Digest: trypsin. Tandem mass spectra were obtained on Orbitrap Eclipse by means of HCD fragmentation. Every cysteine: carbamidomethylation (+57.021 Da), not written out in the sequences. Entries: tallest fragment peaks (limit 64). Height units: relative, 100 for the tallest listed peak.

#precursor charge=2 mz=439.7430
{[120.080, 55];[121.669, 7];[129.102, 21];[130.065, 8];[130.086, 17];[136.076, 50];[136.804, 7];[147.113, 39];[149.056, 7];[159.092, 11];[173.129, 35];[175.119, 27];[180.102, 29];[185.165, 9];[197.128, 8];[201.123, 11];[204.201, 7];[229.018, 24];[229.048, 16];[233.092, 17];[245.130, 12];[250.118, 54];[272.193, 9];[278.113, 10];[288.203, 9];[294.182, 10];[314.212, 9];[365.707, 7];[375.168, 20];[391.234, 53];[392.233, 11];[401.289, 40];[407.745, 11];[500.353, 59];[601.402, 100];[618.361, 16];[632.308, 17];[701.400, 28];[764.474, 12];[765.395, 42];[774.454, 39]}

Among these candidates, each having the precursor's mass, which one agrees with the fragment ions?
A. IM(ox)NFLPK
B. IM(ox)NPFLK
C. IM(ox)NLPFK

C = IM(ox)NLPFK.

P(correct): 0.99
Assignments: F immonium at 120.08, y1-H2O at 129.10, y1-NH3 at 130.09, y1 at 147.11, b2-CH4SO at 197.13, y2 at 294.18, b3 at 375.17, y3 at 391.23, prec-CH4SO++ at 407.75, y5 at 618.36, y6-CH4SO at 701.40, y6 at 765.40